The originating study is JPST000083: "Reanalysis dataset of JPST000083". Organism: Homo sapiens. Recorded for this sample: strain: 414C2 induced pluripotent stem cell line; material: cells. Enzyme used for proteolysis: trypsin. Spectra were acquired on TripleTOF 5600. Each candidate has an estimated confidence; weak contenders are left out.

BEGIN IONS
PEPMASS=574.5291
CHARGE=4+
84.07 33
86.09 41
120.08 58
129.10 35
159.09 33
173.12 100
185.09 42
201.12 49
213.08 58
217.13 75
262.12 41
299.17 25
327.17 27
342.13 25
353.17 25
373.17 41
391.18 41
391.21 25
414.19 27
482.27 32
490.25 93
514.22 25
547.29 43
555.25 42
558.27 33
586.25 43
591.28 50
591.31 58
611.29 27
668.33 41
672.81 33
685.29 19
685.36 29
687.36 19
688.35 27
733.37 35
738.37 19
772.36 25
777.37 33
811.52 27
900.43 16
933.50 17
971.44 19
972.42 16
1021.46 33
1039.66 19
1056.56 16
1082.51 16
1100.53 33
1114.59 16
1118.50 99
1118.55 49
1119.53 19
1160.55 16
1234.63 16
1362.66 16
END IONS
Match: SLADLANFTPFPDEWTVEDK
Confidence: 0.90
Chemical formula: C105H151N23O35
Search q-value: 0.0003
Protein: REST corepressor 2 (RCOR2, Q8IZ40)
Protein positions: 121-140
Taxon: Homo sapiens
Measured neutral mass: 2294.087 Da
Ions assigned:
159.09  Imm-W
299.17  internal LAN
342.13  internal PDE
373.17  y3-H2O
391.18  y3
482.27  b5-H2O
490.25  y4
586.25  internal PFPDE
591.31  y5
668.33  b7-NH3
672.81  y11-H2O++
685.36  b7
777.37  y6
1021.46  y8
1118.50  y9
1160.55  b11-NH3